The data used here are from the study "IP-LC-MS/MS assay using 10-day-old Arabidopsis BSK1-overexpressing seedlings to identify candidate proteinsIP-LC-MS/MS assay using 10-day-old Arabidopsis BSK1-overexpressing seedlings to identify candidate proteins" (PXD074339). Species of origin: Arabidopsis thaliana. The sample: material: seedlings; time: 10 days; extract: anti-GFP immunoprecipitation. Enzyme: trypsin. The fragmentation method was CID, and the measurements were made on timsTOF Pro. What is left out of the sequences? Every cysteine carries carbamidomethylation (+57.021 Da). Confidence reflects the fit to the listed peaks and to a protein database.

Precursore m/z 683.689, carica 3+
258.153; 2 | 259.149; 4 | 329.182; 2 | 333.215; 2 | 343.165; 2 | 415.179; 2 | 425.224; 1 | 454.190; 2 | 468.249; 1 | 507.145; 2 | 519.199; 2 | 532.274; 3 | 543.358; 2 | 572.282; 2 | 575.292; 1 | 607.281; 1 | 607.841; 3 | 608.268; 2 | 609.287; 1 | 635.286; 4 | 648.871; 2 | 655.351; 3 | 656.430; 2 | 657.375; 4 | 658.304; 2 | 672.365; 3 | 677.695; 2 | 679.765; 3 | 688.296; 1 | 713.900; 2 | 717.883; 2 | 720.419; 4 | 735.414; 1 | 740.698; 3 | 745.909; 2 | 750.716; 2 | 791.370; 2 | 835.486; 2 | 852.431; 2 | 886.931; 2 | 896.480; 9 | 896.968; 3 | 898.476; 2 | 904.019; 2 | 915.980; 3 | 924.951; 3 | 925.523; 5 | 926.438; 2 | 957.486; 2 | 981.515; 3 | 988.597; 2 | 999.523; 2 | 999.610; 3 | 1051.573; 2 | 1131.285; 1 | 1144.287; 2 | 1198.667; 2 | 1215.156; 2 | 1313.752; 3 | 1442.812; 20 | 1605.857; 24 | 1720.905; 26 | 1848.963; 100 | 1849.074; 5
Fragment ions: y3 +SVK 333.215 | y5 +PL 543.358 | y6 +L 656.430 | y11^2+ 607.841 | y12 +V 1313.752 | y12^2+ 657.375 | y13 +E 1442.812 | y14 +Y 1605.857 | y15 +D 1720.905 | y16^2+ +A 896.480 | y17 +G 1848.963 | y18^2+ +I 981.515 | b4 329.182 | b6 +DY 607.281 | y12-NH3^2+ 648.871 | y15-NH3^2+ 852.431 | y17-H2O^2+ 915.980 | prec-H2O^3+ 677.695
Matches:
#1 SIGADYEVTDGERLPLSVK, 99%
Mods: none | Molecular formula: C89H145N23O32 | Share of listed intensity explained: 66% | Backbone bonds with an ion: 11 of 18 | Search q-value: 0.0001